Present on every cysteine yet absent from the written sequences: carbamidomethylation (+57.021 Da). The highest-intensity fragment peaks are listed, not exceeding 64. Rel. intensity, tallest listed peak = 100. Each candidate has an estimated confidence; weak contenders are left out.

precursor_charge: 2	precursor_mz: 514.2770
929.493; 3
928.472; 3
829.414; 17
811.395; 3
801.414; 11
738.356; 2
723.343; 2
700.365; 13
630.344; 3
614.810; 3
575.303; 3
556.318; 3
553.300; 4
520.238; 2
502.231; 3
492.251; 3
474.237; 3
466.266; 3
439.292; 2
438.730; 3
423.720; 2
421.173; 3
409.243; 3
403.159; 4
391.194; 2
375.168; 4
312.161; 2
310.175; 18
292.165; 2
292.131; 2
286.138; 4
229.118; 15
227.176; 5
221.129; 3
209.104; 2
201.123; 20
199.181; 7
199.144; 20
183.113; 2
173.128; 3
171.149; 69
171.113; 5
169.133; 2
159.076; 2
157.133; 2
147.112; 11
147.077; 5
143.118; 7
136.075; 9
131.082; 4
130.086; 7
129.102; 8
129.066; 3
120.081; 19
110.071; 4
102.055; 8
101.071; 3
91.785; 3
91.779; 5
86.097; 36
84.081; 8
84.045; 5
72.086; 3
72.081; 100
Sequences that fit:
  VVEGSFVYK - secure
Error: +0.8 ppm | Intensity explained: 68% | Cleavages seen: 6 of 8 | Taxon: Mus musculus | Stretches of unproven order: G4-F6
Peak assignments: 72.08 (immonium V); 84.05 (immonium E-H2O); 84.08 (immonium K-NH3); 102.06 (immonium E); 120.08 (immonium F); 129.10 (y(1)-H2O); 130.09 (y(1)-NH3); 136.08 (immonium Y); 147.11 (y(1)); 171.15 (a(2)); 199.14 (b(2)); 201.12 (internal VE-CO); 229.12 (internal VE); 286.14 (internal VEG); 292.13 (internal GSF); 292.17 (y(2)-H2O); 310.18 (y(2)); 391.19 (internal GSFV); 409.24 (y(3)); 421.17 (internal EGSF); 700.37 (y(6)); 811.40 (y(7)-H2O); 829.41 (y(7)); 928.47 (y(8))

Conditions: The sample was sourced from Mus musculus. Digestion protease: trypsin. Note that the data were acquired on Q Exactive with HCD fragmentation.